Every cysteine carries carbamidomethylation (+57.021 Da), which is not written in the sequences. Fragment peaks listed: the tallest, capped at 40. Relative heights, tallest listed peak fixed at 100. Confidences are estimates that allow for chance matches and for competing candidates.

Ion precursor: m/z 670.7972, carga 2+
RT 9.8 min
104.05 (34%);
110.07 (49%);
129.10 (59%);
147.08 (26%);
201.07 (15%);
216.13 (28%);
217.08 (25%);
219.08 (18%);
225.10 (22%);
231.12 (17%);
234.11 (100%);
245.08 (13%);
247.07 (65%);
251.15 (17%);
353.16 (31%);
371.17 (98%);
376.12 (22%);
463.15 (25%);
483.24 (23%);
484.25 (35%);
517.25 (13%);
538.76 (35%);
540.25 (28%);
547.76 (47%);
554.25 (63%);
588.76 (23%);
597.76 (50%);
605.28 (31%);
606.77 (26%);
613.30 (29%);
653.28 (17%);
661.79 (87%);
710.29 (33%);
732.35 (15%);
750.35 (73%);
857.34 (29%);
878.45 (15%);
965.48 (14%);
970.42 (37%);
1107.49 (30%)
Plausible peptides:
1. MDESKHEIHSQ (prob. 99%)
Formula: C54H85N17O21S; Calculated monoisotopic mass: 1339.5827 Da; Bond coverage: 10 of 10; From protein: Talin-1 (TLN1, Q9Y490); Protein positions: 536-546
Peak labels: 147.08 is y(1) | 234.11 is y(2) | 371.17 is y(3) | 484.25 is y(4) | 613.30 is y(5) | 750.35 is y(6) | 878.45 is y(7) | 965.48 is y(8) | 483.24 is y(8)++ | 547.76 is y(9)++ | 605.28 is y(10)++ | 247.07 is b(2) | 376.12 is b(3) | 463.15 is b(4) | 857.34 is b(7) | 970.42 is b(8) | 1107.49 is b(9) | 554.25 is b(9)++ | 597.76 is b(10)++ | 217.08 is y(2)-NH3 | 353.16 is y(3)-H2O | 538.76 is y(9)-H2O++ | 710.29 is b(6)-H2O | 588.76 is b(10)-H2O++ | 219.08 is a(2) | 661.79 is prec-H2O++ | 216.13 is int(SK) | 225.10 is int(HS) | 245.08 is int(DE) | 251.15 is int(IH) | 517.25 is int(HEIH) | 104.05 is M immonium | 110.07 is H immonium

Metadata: Organism of origin: Homo sapiens. Recorded for this sample: material: peripheral blood mononuclear cell nuclear extract; treatment: none (nuclear proteome); extract: nuclear extract, FASP digest; method: label-free, SAX fractionation; fraction: SAX pH 8. Fragment ions were generated by HCD.